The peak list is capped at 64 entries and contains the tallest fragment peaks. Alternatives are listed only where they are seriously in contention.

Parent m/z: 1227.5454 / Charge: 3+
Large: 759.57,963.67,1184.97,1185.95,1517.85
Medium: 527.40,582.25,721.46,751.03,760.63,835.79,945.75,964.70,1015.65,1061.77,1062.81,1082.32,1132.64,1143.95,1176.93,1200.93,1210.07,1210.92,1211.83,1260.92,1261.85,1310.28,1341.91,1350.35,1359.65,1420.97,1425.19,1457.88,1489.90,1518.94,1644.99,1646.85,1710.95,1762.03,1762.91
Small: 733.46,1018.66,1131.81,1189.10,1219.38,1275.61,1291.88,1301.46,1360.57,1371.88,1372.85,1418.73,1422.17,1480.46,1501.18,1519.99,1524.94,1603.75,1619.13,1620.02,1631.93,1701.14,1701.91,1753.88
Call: GGYYYYHNLETQ[+0.9840]EGGWDEPPNFVQNSMQLSR
Confidence: 35%
Also possible: GGYYYYHN[+0.9840]LETQEGGWDEPPNFVQNSMQLSR (prob. 20%); GGYYYYHNLETQEGGWDEPPN[+0.9840]FVQNSMQLSR (prob. 5%); GGYYYYHNLETQEGGWDEPPNFVQNSMQLSR picked at isotope +1 (prob. 5%); anything else (prob. 35%)
Measured neutral mass: 3679.614 Da
Explained peaks (top candidate): 721.46 -> y6; 759.57 -> y13 2+; 835.79 -> y7; 945.75 -> y8-H2O; 963.67 -> y8; 964.70 -> y8 isotope; 1018.66 -> b8; 1062.81 -> y9; 1131.81 -> b9; 1260.92 -> b10; 1275.61 -> y22 2+; 1301.46 -> b22-H2O 2+; 1310.28 -> b22 2+; 1359.65 -> b23 2+; 1420.97 -> y12; 1457.88 -> y25 2+; 1517.85 -> y13; 1518.94 -> y13 isotope; 1644.99 -> b28-H2O 2+; 1646.85 -> y14; 1753.88 -> b30 2+; 1762.03 -> y15; 1762.91 -> y15 isotope

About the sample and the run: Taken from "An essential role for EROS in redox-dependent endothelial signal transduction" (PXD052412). The analysed material came from Homo sapiens. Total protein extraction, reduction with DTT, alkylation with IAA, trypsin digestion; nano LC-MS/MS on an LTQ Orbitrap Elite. Recorded for this sample: strain: HUVEC; material: cells. The peptides come from proteins digested with trypsin. For these measurements the instrument was LTQ Orbitrap Elite and fragmentation was done by CID. Expect fragment mass errors of up to 0.5 m/z.